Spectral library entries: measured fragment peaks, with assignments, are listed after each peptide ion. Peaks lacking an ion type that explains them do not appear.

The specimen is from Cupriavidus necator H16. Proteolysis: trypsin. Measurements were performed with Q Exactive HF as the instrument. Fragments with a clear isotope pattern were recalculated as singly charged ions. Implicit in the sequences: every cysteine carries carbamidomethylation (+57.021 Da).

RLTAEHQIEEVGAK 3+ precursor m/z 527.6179
- 101.0716 | 201 <Imm-Q>
- 102.0555 | 115 <Imm-E>
- 110.0717 | 999 <Imm-H>
- 129.1026 | 699 <y1-H2O>
- 130.0868 | 364 <y1-NH3>
- 147.1129 | 345 <y1>
- 218.1496 | 72 <y2>
- 275.1721 | 100 <y3>
- 374.2403 | 70 <y4>
- 543.3293 | 76 <a5>
- 571.3208 | 305 <b5>
- 708.3765 | 131 <b6>
- 745.4127 | 85 <y7>
Probability: 99%

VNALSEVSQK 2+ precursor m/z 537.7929
- 101.0711 | 36 <Imm-Q>
- 129.1025 | 291 <y1-H2O>
- 130.0865 | 109 <y1-NH3>
- 147.1131 | 148 <y1>
- 157.1334 | 86 <AL-CO internal>
- 158.0924 | 189 <NA-CO internal>
- 169.0973 | 519 <VS-H2O internal>
- 185.1287 | 78 <AL internal>
- 186.0876 | 182 <NA internal>
- 186.1243 | 160 <a2>
- 187.1085 | 38 <VS internal>
- 197.0922 | 316 <b2-NH3>
- 199.0700 | 46 <SE-H2O internal>
- 201.1236 | 69 <LS internal>
- 214.1189 | 999 <b2>
- 216.0978 | 97 <SQ internal>
- 217.0817 | 138 <SE internal>
- 258.1450 | 172 <y2-NH3>
- 268.1295 | 92 <b3-NH3>
- 275.1724 | 68 <y2>
- 285.1564 | 430 <b3>
- 299.1713 | 43 <NAL internal>
- 316.1500 | 85 <SEV internal>
- 345.1773 | 45 <y3-NH3>
- 362.2040 | 383 <y3>
- 443.2603 | 38 <y4-H2O>
- 461.2733 | 171 <y4>
- 590.3152 | 92 <y5>
- 677.3474 | 593 <y6>
- 790.4329 | 221 <y7>
- 861.4660 | 311 <y8>
- 975.5082 | 104 <y9>
Probability: 99%